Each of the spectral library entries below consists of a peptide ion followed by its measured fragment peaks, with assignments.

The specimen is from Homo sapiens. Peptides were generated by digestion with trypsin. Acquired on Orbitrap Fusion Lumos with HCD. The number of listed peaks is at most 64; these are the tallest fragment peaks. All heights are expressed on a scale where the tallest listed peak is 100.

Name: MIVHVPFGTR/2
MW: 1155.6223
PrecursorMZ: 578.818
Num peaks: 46
110.071 32 immonium H
129.054 5
129.102 4
131.070 9
136.075 9
149.080 6
159.091 6
172.115 10
175.118 11 y1
178.053 8
209.139 33 internal VH-28
217.136 100 a2
220.108 7
223.117 8
237.134 77 internal VH
241.128 5
245.131 58 b2
336.201 38 internal VHV
337.168 4
344.200 5 b3
350.219 5 internal IVH
355.069 6
357.066 10
378.212 8
407.220 39 y7(2+)
453.264 19 a4
456.756 26 y8(2+)
479.693 4
480.254 4 y4
481.258 61 b4
491.116 4
552.332 12
560.279 15 y5-17
603.802 6
633.811 4
642.962 3
658.365 4 y6-18
676.375 93 y6
748.340 3
758.417 3
813.434 95 y7
912.503 61 y8
943.200 3
953.158 4
1025.580 5 y9
1153.511 4
Confidence: 99%